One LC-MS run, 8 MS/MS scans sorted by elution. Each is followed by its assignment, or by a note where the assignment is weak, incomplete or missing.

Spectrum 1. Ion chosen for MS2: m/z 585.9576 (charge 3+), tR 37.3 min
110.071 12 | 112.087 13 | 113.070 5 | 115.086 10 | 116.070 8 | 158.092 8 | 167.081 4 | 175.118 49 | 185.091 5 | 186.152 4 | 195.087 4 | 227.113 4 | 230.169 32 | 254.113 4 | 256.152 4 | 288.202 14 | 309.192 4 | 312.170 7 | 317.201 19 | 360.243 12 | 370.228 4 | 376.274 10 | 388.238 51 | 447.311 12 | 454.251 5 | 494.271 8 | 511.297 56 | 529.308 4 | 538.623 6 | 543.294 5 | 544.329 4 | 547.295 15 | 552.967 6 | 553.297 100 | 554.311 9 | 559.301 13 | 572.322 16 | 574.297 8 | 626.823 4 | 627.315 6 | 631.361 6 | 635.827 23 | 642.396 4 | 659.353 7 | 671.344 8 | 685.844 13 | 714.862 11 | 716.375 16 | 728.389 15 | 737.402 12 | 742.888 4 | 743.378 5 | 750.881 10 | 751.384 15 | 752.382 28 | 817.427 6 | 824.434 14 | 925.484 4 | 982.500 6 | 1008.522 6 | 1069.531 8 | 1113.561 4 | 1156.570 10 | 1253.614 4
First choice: [+229.1629]-SAPSSGTSSRPGS[+79.9663]IR (probable, 95%)
Matched intensity: 61% | Source protein: Kinesin-like protein KIFC3 (KIFC3, Q9BVG8) | Organism: Homo sapiens
Assigned peaks: 112.087 -> imm. R-NH3, 158.092 -> y1-NH3, 167.081 -> internal PS-H2O, 175.118 -> y1, 185.091 -> internal PS, 230.169 -> tag ion, 256.152 -> y5-H3PO4 2+, 288.202 -> y2, 317.201 -> b1, 360.243 -> a2, 370.228 -> b2-H2O, 388.238 -> b2, 511.297 -> y5-H3PO4, 544.329 -> a4, 553.297 -> prec-H3PO4 3+, 554.311 -> b4-H2O, 572.322 -> b4, 574.297 -> b10 2+, 631.361 -> a5, 635.827 -> y13-H3PO4 2+, 659.353 -> b5, 671.344 -> y14-H3PO4 2+, 685.844 -> b13-H3PO4 2+, 716.375 -> b6, 817.427 -> b7

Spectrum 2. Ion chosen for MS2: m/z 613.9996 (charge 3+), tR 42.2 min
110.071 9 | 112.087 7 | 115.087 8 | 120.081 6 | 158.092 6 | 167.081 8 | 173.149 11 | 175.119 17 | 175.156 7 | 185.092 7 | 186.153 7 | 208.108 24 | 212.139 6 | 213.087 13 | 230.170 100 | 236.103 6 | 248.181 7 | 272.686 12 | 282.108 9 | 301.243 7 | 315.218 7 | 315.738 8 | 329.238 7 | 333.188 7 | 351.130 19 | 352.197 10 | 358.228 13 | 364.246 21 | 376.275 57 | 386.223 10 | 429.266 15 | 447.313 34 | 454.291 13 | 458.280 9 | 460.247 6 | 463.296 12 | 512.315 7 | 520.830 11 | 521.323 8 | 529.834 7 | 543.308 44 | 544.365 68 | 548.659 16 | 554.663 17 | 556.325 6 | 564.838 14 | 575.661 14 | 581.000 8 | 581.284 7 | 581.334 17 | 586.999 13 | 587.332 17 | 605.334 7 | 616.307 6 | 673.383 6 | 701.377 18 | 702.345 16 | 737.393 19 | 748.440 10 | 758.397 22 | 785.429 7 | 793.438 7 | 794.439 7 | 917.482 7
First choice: [+229.1629]-VEENSVRS[+79.9663]PRK[+229.1629] isolated at M+1 (possible, 55%) or [+229.1629]-VEENS[+79.9663]VRSPRK[+229.1629] isolated at M+1 (unlikely, 25%) or [+229.1629]-VEEN[+0.9840]S[+79.9663]VRSPRK[+229.1629] (unlikely, 5%) or something unlisted (unlikely, 15%)
Source protein: PHD finger protein 3 (PHF3, Q92576) | Organism: Homo sapiens
Assigned peaks, assuming the first: 112.087 -> imm. R-NH3, 230.170 -> tag ion, 301.243 -> a1, 315.218 -> y3 2+, 329.238 -> b1, 376.275 -> y1, 458.280 -> b2, 520.830 -> y7-H3PO4 2+

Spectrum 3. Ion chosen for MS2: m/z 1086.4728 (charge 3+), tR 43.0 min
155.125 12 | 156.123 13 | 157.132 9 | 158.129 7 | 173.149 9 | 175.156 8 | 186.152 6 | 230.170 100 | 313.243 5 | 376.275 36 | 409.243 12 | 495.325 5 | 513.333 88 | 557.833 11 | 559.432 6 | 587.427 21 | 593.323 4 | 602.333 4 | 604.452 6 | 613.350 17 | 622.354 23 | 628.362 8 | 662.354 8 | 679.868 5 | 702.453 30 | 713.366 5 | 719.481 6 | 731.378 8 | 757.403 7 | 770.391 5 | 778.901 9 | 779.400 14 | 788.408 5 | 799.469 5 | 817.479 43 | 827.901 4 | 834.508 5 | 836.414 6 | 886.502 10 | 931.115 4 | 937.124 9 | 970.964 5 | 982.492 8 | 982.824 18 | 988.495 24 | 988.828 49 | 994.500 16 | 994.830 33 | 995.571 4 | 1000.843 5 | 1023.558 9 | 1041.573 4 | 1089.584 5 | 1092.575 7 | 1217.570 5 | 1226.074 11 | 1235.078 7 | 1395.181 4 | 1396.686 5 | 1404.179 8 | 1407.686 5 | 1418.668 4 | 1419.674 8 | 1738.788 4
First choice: [+229.1629]-K[+229.1629]DDS[+79.9663]HS[+79.9663]AEDS[+79.9663]EDEK[+229.1629]EDHK[+229.1629] (possible, 40%) or something unlisted (possible, 60%)
Assigned peaks: 230.170 -> tag ion, 376.275 -> y1, 409.243 -> b3 2+, 495.325 -> y2-H2O, 513.333 -> y2, 557.833 -> y5 2+, 559.432 -> a1, 587.427 -> b1, 602.333 -> internal DEK[+229.1629], 613.350 -> y6-H2O 2+, 622.354 -> y6 2+, 628.362 -> y3, 679.868 -> y7 2+, 702.453 -> b2, 731.378 -> internal EDEK[+229.1629], 757.403 -> y4, 778.901 -> y9-H3PO4 2+, 779.400 -> y9-H3PO4 2+ isotope, 799.469 -> b3-H2O, 817.479 -> b3, 836.414 -> y10-H3PO4 2+, 886.502 -> b4-H3PO4, 1023.558 -> b5-H3PO4

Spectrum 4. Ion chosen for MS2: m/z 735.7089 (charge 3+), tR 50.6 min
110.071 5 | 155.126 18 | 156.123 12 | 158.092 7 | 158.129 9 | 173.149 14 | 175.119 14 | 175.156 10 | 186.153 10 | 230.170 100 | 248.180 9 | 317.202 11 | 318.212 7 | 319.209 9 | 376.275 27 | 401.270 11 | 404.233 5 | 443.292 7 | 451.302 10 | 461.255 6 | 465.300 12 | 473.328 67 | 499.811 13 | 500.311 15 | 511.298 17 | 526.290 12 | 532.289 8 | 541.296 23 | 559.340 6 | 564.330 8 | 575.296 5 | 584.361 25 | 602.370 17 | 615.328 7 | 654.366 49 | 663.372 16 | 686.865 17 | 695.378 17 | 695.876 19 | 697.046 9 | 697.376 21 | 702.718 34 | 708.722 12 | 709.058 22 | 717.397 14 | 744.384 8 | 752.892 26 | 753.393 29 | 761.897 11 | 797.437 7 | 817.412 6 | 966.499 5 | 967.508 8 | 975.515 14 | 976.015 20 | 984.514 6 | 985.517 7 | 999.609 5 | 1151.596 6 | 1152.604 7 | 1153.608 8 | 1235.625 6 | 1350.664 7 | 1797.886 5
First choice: [+229.1629]-GRK[+229.1629]ES[+79.9663]EFDDEPK[+229.1629] isolated at M+1 (confident, 99%)
Matched intensity: 45% | Source protein: Thyroid hormone receptor-associated protein 3 (THRAP3, Q9Y2W1) | Organism: Homo sapiens
Assigned peaks: 230.170 -> tag ion, 376.275 -> y1, 443.292 -> b2, 465.300 -> b4 2+, 473.328 -> y2, 499.811 -> b5-H3PO4 2+, 500.311 -> b5-H3PO4 2+ isotope, 564.330 -> b6-H3PO4 2+, 584.361 -> y3-H2O, 602.370 -> y3, 695.378 -> b8-H3PO4 2+, 695.876 -> b8-H3PO4 2+ isotope, 702.718 -> prec-H3PO4 3+, 717.397 -> y4, 752.892 -> b9-H3PO4 2+, 753.393 -> b9-H3PO4 2+ isotope, 817.412 -> b10-H3PO4 2+

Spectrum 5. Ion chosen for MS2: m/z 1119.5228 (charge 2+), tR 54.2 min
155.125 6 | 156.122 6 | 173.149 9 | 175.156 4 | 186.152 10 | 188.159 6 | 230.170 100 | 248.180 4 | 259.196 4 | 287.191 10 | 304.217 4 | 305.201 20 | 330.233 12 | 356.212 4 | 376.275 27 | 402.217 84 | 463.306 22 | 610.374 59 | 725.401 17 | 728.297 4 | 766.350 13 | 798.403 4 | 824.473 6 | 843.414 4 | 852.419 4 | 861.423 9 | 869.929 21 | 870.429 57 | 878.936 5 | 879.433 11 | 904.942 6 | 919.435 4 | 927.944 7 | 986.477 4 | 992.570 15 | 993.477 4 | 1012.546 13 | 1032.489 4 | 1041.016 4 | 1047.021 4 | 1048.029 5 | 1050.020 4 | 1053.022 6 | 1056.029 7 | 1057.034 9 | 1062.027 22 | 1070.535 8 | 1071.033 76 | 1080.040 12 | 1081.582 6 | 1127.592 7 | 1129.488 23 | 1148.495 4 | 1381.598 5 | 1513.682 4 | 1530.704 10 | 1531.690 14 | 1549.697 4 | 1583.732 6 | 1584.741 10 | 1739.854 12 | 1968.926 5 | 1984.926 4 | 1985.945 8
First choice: [+229.1629]-GN[+0.9840]GS[+79.9663]GGSRENSTVDFSK[+229.1629] (probable, 90%)
Matched intensity: 43% | Source protein: Sodium bicarbonate cotransporter 3 (SLC4A7, Q9Y6M7) | Organism: Homo sapiens
Assigned peaks: 230.170 -> tag ion, 259.196 -> a1, 287.191 -> b1, 376.275 -> y1, 402.217 -> b2, 463.306 -> y2, 610.374 -> y3, 725.401 -> y4, 824.473 -> y5, 869.929 -> y15-H3PO4 2+, 1012.546 -> y7, 1070.535 -> prec-H3PO4 2+, 1530.704 -> b14-H3PO4

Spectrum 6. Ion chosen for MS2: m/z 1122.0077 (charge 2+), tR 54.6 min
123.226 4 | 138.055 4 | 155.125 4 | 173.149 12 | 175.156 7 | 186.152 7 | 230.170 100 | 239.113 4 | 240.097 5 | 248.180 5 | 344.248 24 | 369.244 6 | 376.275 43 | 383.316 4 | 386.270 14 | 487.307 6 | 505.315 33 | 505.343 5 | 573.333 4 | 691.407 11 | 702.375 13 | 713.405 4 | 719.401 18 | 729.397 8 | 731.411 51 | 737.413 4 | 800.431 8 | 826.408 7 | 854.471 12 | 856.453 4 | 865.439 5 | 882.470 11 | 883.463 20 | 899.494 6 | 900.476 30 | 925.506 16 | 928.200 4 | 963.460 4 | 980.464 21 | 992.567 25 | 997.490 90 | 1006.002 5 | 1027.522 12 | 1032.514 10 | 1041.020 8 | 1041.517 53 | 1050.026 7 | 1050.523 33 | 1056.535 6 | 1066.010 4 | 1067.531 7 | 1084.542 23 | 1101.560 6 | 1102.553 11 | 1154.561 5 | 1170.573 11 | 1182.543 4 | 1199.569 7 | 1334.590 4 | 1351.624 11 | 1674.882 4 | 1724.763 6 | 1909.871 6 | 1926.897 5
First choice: [+229.1629]-RFGEYN[+0.9840]S[+79.9663]NM[+15.9949]SPEEK[+229.1629] (probable, 85%) or something unlisted (unlikely, 15%)
Matched intensity: 49% | Source protein: Nucleolar protein 14 (NOP14, P78316) | Organism: Homo sapiens
Assigned peaks: 230.170 -> tag ion, 376.275 -> y1, 386.270 -> b1, 487.307 -> y2-H2O, 505.315 -> y2, 505.343 -> a2, 573.333 -> b3-NH3, 691.407 -> a4, 702.375 -> b4-NH3, 713.405 -> y4-H2O, 719.401 -> b4, 731.411 -> y4, 800.431 -> y5-H2O, 854.471 -> a5, 865.439 -> b5-NH3, 882.470 -> b5, 980.464 -> b6-NH3, 997.490 -> b6

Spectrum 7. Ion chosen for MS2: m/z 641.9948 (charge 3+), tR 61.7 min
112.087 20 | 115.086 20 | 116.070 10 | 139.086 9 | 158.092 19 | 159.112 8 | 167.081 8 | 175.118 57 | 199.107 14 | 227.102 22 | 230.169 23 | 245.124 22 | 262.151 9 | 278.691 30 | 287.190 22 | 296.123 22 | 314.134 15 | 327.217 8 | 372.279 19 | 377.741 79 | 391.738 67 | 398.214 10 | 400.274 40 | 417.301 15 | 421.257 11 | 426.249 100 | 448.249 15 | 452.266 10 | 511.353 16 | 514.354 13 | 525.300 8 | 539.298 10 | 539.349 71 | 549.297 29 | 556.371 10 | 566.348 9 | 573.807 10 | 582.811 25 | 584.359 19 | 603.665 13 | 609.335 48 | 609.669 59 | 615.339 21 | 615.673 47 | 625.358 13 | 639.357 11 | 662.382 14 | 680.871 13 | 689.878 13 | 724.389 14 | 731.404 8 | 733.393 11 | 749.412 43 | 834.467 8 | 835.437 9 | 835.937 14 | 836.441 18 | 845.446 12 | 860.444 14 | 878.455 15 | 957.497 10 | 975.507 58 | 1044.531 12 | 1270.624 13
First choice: [+229.1629]-GLRPES[+79.9663]PESLTSVSR (confident, 99%)
Matched intensity: 69% | Source protein: Coiled-coil domain-containing protein 86 (CCDC86, Q9H6F5) | Organism: Homo sapiens
Assigned peaks: 112.087 -> imm. R-NH3, 158.092 -> y1-NH3, 175.118 -> y1, 199.107 -> internal PE-CO, 227.102 -> internal PE, 230.169 -> tag ion, 245.124 -> y2-NH3, 262.151 -> y2, 278.691 -> b3 2+, 287.190 -> b1, 296.123 -> internal PES-H2O, 314.134 -> internal PES, 327.217 -> b4 2+, 372.279 -> a2, 391.738 -> b5 2+, 400.274 -> b2, 426.249 -> b6-H3PO4 2+, 448.249 -> y4, 539.298 -> b8-H3PO4 2+, 539.349 -> b3-NH3, 549.297 -> y5, 556.371 -> b3, 582.811 -> b9-H3PO4 2+, 609.335 -> prec-H3PO4 3+, 609.669 -> prec-H3PO4 3+ isotope, 639.357 -> b10-H3PO4 2+, 662.382 -> y6, 689.878 -> b11-H3PO4 2+, 731.404 -> y7-H2O, 733.393 -> b12-H3PO4 2+, 749.412 -> y7, 860.444 -> y8-H2O, 878.455 -> y8, 957.497 -> y9-H2O, 975.507 -> y9, 1044.531 -> y10-H3PO4, 1270.624 -> y12-H3PO4

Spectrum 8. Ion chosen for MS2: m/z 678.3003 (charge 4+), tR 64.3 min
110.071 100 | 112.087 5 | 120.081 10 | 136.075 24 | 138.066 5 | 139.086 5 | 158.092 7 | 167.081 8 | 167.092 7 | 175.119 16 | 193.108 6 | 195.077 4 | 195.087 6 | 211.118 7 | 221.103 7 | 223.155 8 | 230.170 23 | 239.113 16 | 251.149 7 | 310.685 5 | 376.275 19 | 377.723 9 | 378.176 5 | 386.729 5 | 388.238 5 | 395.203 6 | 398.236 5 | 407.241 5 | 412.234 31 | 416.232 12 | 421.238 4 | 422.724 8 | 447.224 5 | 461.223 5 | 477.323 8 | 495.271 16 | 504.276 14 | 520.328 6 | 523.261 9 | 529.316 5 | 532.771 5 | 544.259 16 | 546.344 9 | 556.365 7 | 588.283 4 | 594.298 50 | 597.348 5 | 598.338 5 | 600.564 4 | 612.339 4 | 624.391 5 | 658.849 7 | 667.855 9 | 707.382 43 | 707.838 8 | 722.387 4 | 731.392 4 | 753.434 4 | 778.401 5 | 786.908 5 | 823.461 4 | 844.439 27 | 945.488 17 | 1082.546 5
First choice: [+229.1629]-GELS[+79.9663]RS[+79.9663]PS[+79.9663]PFTHTHLAQGYR (possible, 50%) or [+229.1629]-GELS[+79.9663]RS[+79.9663]PSPFT[+79.9663]HTHLAQGYR (unlikely, 25%) or [+229.1629]-GELSRS[+79.9663]PS[+79.9663]PFT[+79.9663]HTHLAQGYR (unlikely, 10%) or [+229.1629]-GELS[+79.9663]RSPS[+79.9663]PFT[+79.9663]HTHLAQGYR (unlikely, 10%)
The site of the modification is ambiguous.
Source protein: Breast cancer type 1 susceptibility protein (BRCA1, P38398) | Organism: Homo sapiens
Assigned peaks, assuming the first: 110.071 -> imm. H, 112.087 -> imm. R-NH3, 120.081 -> imm. F, 136.075 -> imm. Y, 158.092 -> y1-NH3, 175.119 -> y1, 211.118 -> internal TH-CO, 221.103 -> internal TH-H2O, 223.155 -> internal HL-CO, 230.170 -> tag ion, 239.113 -> internal TH, 251.149 -> internal HL, 377.723 -> b5-H3PO4 2+, 378.176 -> y3-NH3, 388.238 -> a2, 395.203 -> y3, 416.232 -> b2, 422.724 -> y7 2+, 461.223 -> b6-H3PO4 2+, 523.261 -> y4, 529.316 -> b3, 532.771 -> y9-H2O 2+, 594.298 -> y5, 598.338 -> b4-H3PO4, 707.382 -> y6, 844.439 -> y7, 945.488 -> y8, 1082.546 -> y9

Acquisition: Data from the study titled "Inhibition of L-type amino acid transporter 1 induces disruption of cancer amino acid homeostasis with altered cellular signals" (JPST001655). The sample is from Homo sapiens. Conditions of this sample: material: biliary tract cancer cells; strain: KKU-100; time: 15 min; extract: Fe(III)-IMAC phosphopeptide enrichment. Peptides were produced with trypsin as the protease. Instrument = Q Exactive.